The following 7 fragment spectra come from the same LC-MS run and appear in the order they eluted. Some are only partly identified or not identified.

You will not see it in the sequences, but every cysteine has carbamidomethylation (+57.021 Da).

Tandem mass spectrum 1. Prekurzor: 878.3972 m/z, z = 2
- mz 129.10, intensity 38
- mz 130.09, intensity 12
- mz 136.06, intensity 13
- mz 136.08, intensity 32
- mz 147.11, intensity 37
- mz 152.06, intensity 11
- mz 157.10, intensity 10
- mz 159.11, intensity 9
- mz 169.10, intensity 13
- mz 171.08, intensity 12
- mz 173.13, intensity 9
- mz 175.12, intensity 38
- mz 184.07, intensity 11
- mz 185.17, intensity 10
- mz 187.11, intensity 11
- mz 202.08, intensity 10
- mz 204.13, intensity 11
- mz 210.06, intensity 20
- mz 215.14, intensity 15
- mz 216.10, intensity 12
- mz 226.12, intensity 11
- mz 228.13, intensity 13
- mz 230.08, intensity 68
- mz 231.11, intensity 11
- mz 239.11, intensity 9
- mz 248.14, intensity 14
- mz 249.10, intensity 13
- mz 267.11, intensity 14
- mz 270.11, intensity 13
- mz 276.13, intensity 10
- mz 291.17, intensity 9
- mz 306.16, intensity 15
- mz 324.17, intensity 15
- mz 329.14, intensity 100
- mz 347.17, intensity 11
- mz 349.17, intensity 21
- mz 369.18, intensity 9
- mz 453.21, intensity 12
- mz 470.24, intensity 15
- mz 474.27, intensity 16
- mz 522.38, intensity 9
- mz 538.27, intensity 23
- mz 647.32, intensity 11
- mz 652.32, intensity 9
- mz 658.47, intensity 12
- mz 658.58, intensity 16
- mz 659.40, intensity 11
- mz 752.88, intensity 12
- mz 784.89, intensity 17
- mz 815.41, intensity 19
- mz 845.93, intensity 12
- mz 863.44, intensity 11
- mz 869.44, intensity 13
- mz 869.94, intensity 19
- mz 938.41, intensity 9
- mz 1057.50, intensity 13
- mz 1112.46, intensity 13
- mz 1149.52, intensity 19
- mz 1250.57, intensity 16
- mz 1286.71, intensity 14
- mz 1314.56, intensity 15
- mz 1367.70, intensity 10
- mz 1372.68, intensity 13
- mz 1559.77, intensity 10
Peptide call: NDVITTSSGNDNPFM(+15.99)K
Match confidence: 0.95
Also possible: none
Bond coverage: 8 of 15
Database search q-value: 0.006
Precursor neutral mass: 1754.780 Da
Order taken from the database: N1-D2, G9-D11, P13-M15
Explained peaks:
- mz 129.10, intensity 38, id y1-H2O
- mz 130.09, intensity 12, id y1-NH3
- mz 136.06, intensity 13, id unassigned
- mz 136.08, intensity 32, id unassigned
- mz 147.11, intensity 37, id y1
- mz 152.06, intensity 11, id unassigned
- mz 157.10, intensity 10, id unassigned
- mz 159.11, intensity 9, id unassigned
- mz 169.10, intensity 13, id unassigned
- mz 171.08, intensity 12, id unassigned
- mz 173.13, intensity 9, id unassigned
- mz 175.12, intensity 38, id unassigned
- mz 184.07, intensity 11, id unassigned
- mz 185.17, intensity 10, id unassigned
- mz 187.11, intensity 11, id unassigned
- mz 202.08, intensity 10, id a2
- mz 204.13, intensity 11, id unassigned
- mz 210.06, intensity 20, id unassigned
- mz 215.14, intensity 15, id unassigned
- mz 216.10, intensity 12, id unassigned
- mz 226.12, intensity 11, id unassigned
- mz 228.13, intensity 13, id unassigned
- mz 230.08, intensity 68, id b2
- mz 231.11, intensity 11, id unassigned
- mz 239.11, intensity 9, id unassigned
- mz 248.14, intensity 14, id unassigned
- mz 249.10, intensity 13, id unassigned
- mz 267.11, intensity 14, id unassigned
- mz 270.11, intensity 13, id unassigned
- mz 276.13, intensity 10, id unassigned
- mz 291.17, intensity 9, id unassigned
- mz 306.16, intensity 15, id unassigned
- mz 324.17, intensity 15, id unassigned
- mz 329.14, intensity 100, id b3
- mz 347.17, intensity 11, id unassigned
- mz 349.17, intensity 21, id unassigned
- mz 369.18, intensity 9, id unassigned
- mz 453.21, intensity 12, id unassigned
- mz 470.24, intensity 15, id unassigned
- mz 474.27, intensity 16, id y4-CH4SO
- mz 522.38, intensity 9, id unassigned
- mz 538.27, intensity 23, id y4
- mz 647.32, intensity 11, id unassigned
- mz 652.32, intensity 9, id y5
- mz 658.47, intensity 12, id unassigned
- mz 658.58, intensity 16, id unassigned
- mz 659.40, intensity 11, id unassigned
- mz 752.88, intensity 12, id unassigned
- mz 784.89, intensity 17, id unassigned
- mz 815.41, intensity 19, id unassigned
- mz 845.93, intensity 12, id unassigned
- mz 863.44, intensity 11, id unassigned
- mz 869.44, intensity 13, id unassigned
- mz 869.94, intensity 19, id unassigned
- mz 938.41, intensity 9, id y8
- mz 1057.50, intensity 13, id unassigned
- mz 1112.46, intensity 13, id y10
- mz 1149.52, intensity 19, id y11-CH4SO
- mz 1250.57, intensity 16, id unassigned
- mz 1286.71, intensity 14, id unassigned
- mz 1314.56, intensity 15, id y12
- mz 1367.70, intensity 10, id unassigned
- mz 1372.68, intensity 13, id unassigned
- mz 1559.77, intensity 10, id unassigned

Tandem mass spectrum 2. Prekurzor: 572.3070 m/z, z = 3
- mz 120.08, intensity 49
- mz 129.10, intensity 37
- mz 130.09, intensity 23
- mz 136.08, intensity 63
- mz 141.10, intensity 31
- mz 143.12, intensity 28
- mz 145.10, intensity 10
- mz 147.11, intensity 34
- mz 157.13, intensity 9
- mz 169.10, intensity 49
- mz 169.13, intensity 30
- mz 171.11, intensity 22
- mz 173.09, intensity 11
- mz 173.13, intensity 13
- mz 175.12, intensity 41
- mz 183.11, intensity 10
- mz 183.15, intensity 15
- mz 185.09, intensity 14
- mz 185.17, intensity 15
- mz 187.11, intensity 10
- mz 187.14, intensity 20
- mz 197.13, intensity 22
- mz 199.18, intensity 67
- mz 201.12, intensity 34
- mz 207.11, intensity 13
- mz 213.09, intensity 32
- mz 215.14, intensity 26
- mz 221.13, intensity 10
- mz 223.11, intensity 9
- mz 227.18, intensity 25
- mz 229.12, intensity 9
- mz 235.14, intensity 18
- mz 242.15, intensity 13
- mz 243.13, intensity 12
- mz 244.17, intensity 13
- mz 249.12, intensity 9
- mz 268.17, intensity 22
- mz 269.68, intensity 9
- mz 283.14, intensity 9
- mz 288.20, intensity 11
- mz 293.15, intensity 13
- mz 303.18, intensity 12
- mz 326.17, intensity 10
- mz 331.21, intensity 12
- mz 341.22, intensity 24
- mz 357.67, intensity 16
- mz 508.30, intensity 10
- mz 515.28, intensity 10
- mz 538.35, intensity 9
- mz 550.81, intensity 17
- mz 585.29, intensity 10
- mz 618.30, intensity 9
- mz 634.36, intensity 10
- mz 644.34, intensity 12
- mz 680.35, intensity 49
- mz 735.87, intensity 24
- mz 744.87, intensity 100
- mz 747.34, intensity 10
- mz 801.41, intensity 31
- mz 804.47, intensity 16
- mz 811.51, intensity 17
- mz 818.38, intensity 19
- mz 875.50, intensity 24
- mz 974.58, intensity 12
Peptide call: none found
Precursor neutral mass: 1713.899 Da

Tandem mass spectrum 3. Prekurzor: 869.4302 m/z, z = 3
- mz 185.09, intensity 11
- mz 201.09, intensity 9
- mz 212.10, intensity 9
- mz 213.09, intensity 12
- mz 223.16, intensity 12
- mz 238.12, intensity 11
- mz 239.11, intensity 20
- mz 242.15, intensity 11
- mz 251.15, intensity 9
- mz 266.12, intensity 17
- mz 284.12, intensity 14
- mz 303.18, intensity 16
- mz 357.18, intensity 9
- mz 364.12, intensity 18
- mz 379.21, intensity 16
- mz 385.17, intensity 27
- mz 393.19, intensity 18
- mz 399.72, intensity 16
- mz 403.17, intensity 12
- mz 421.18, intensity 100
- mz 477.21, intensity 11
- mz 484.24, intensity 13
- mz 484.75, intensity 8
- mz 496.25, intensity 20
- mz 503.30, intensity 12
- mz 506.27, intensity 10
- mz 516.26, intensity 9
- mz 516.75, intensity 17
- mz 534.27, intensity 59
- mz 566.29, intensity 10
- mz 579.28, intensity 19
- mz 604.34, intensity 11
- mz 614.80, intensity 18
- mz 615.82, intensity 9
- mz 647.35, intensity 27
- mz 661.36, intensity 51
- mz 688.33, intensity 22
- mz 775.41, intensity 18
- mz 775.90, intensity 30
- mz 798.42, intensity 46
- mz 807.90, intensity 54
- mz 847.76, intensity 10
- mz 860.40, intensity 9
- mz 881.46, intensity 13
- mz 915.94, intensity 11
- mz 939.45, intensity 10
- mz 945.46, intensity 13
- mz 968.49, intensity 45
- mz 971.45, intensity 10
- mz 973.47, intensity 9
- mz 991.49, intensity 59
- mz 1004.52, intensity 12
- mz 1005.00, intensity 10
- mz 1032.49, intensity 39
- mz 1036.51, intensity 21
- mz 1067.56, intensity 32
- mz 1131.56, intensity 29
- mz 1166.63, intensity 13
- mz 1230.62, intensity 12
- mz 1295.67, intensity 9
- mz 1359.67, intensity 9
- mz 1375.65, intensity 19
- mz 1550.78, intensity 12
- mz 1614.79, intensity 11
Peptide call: no reliable match
Precursor neutral mass: 2605.269 Da

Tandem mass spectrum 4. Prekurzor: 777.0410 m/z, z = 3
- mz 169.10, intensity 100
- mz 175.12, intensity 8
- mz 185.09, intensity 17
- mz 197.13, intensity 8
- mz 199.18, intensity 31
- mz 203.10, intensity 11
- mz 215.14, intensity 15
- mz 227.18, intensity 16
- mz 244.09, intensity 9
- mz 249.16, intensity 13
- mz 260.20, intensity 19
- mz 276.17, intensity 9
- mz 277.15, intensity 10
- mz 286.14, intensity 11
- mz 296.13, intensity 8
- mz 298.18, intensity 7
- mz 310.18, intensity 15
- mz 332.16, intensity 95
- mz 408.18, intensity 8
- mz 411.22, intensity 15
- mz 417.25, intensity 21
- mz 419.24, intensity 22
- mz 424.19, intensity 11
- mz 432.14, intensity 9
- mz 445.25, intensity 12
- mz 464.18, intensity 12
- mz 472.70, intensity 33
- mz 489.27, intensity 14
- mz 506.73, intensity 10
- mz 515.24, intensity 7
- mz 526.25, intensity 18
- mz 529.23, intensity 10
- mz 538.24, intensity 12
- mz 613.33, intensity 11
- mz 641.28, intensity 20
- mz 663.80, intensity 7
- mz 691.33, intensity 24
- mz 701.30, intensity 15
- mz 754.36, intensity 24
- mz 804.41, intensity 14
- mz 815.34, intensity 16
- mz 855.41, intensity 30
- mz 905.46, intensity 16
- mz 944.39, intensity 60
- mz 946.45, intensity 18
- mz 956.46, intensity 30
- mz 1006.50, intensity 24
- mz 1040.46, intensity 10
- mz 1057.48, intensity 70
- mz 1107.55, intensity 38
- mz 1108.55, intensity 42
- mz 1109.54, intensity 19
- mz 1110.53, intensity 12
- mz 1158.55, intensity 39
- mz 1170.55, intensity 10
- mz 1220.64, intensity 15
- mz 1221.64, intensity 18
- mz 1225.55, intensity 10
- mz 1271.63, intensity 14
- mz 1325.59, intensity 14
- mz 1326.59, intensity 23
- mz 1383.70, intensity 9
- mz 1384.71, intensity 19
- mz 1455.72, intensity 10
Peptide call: unassigned
Precursor neutral mass: 2328.101 Da

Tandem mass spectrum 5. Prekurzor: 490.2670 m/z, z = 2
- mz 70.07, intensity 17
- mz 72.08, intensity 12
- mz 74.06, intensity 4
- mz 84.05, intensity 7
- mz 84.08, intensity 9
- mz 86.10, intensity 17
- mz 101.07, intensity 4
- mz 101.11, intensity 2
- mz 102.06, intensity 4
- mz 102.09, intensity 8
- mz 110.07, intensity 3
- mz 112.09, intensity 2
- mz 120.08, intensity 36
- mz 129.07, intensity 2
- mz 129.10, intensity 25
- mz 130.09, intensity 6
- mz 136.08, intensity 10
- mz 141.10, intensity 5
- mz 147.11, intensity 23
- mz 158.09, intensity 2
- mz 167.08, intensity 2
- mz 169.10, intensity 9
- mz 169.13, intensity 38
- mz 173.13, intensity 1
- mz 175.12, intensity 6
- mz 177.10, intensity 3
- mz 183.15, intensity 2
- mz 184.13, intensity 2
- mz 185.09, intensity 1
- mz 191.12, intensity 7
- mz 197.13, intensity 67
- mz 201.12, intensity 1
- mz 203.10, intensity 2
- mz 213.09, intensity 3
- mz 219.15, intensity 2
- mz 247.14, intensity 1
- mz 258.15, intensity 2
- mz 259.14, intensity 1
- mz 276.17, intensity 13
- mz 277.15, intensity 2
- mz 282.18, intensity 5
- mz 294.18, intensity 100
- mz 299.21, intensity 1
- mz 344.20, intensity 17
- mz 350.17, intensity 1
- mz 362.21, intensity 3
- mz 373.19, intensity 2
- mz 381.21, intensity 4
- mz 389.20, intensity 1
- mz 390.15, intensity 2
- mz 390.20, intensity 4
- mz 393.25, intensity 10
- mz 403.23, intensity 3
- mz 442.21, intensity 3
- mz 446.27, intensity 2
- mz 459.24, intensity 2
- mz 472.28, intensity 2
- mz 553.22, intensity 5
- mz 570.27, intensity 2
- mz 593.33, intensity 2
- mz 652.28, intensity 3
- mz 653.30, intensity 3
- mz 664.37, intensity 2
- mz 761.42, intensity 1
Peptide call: no reliable match
Precursor neutral mass: 978.519 Da

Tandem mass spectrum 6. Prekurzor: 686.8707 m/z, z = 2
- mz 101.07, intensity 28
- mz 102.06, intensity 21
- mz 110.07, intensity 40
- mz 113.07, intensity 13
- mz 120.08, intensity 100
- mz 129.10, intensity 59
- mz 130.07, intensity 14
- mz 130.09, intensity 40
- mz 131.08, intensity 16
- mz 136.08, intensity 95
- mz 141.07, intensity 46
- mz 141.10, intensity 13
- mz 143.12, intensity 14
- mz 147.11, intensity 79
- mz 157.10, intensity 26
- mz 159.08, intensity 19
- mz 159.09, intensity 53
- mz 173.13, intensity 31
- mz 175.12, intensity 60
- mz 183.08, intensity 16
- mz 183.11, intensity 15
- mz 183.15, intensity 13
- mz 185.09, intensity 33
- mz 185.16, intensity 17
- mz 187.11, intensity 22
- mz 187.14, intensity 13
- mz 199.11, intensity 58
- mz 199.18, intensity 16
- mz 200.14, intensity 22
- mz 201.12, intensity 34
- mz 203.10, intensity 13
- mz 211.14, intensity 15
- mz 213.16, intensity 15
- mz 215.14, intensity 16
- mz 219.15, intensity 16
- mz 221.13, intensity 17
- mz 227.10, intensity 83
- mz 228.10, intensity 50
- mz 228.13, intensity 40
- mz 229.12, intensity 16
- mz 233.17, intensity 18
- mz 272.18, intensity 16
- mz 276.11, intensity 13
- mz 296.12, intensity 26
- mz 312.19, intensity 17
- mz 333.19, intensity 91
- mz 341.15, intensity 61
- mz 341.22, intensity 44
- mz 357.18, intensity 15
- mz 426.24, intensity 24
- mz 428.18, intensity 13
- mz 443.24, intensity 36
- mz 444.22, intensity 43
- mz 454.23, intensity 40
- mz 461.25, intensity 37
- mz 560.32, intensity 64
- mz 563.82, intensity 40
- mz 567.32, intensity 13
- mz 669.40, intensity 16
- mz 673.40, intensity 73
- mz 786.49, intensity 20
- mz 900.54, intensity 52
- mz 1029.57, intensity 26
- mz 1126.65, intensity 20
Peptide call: none found
Precursor neutral mass: 1371.727 Da

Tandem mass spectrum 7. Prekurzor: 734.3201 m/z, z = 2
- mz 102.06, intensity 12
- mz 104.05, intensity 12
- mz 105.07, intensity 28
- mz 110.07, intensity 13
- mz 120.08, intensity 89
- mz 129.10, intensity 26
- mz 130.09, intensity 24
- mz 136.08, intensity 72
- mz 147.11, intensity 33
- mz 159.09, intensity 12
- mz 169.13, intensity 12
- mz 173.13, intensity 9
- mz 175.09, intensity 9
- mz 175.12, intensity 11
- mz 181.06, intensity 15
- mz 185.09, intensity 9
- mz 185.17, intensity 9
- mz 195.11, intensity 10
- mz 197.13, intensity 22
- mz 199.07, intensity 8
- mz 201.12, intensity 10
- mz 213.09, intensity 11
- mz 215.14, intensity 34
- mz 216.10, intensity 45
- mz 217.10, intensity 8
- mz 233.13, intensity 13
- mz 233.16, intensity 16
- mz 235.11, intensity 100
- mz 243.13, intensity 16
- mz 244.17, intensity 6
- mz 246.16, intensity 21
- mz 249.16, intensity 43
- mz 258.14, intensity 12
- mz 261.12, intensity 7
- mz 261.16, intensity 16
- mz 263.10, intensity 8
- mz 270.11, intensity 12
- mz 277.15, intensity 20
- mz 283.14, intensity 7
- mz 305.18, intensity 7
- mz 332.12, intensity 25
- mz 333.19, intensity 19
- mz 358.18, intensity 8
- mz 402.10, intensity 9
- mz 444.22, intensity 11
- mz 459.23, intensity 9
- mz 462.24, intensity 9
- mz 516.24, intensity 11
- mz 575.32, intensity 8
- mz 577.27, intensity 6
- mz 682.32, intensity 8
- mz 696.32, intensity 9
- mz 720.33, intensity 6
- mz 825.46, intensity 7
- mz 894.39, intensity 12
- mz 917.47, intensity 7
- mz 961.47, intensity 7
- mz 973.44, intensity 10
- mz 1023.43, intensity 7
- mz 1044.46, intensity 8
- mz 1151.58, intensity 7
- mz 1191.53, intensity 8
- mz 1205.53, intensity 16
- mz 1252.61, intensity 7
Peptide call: not identified
Precursor neutral mass: 1466.626 Da

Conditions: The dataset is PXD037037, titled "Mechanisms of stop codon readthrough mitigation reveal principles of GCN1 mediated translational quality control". The study covers Caenorhabditis elegans and Homo sapiens. Digestion of the proteins employed trypsin. Spectra were acquired by HCD fragmentation; the instrument was Q Exactive HF.